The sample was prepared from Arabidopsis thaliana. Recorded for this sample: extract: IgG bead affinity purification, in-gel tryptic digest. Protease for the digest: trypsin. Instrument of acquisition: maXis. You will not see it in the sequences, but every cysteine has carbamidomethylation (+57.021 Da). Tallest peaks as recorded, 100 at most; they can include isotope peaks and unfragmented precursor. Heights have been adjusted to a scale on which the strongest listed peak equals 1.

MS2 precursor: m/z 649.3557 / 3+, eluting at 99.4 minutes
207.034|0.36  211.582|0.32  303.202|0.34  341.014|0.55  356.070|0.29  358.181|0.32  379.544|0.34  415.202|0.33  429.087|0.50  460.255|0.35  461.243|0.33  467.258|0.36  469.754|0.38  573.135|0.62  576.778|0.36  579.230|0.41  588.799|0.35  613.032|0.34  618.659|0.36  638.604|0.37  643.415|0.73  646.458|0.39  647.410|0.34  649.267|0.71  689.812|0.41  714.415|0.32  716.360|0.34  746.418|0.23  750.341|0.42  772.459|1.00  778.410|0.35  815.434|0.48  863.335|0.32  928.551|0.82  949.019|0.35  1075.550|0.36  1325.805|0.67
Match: TPVYTIASNAGVEGAVIVGK
Confidence: 0.90
Could also be: nothing close
PTMs: none
Elemental formula: C87H144N22O28
Theoretical neutral mass: 1945.0520 Da
Matched intensity: 27%
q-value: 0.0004
Neutral mass: 1945.045 Da
Residues whose order the peaks leave open: T1-Y4, T5-A7, S8-A10, G14-I17, V18-K20
Fragment matches:
y3 303.20
b4 461.24
y7 643.42
b7 746.42
y8 772.46
b8-H2O 815.43
y10 928.55
b11 1075.55